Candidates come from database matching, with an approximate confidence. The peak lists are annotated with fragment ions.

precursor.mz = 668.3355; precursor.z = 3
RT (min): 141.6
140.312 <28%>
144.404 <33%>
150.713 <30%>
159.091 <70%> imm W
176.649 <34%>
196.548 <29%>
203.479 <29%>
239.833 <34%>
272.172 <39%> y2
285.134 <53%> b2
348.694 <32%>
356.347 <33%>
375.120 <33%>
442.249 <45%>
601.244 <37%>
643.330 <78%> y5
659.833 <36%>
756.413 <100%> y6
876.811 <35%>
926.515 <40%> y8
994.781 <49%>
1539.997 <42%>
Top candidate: FHDFLGSSWGILFSHPR
Conf.: 0.90
Modified residues: none; Intensity explained: 40%; Bond coverage: 5 of 16; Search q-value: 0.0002; Observed mass: 2001.985 Da

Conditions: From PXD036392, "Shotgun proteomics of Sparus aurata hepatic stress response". This sample is of Sparus aurata origin. Enzyme: trypsin. What were the spectra measured on? Q Exactive.